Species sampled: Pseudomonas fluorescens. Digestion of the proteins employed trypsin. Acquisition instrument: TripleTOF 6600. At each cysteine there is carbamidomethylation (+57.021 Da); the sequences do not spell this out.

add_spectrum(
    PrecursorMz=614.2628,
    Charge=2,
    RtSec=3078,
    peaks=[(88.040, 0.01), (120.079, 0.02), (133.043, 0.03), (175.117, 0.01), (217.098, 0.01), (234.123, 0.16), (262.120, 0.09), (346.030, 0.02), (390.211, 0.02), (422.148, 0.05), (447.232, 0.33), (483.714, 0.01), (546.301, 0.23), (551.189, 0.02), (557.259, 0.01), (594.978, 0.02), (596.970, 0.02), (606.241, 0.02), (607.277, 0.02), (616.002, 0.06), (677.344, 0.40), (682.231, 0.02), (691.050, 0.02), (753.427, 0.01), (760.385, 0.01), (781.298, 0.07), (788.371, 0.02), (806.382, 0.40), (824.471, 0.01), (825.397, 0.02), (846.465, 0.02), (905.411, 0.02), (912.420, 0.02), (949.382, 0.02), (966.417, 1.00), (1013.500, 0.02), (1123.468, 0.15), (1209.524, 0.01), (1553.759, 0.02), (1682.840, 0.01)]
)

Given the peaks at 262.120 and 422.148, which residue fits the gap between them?
The distance between the peaks is 160.028, which fits the residue mass of cysteine (C) with carbamidomethylation, 160.031.

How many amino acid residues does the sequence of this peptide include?
Peptide length = 10 residues.

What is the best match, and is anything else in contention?
NFCEMVGTNR
ID confidence: 0.99

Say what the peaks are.
- F immonium, 120.079
- C(cam) immonium, 133.043
- y1, 175.117
- a2, 234.123
- b2, 262.120
- y3, 390.211
- b3, 422.148
- y4, 447.232
- y8^2, 483.714
- y5, 546.301
- b4, 551.189
- y6, 677.344
- b5, 682.231
- b6, 781.298
- y7-18, 788.371
- y7, 806.382
- y8-17, 949.382
- y8, 966.417

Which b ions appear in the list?
b2, b3, b4, b5 and b6.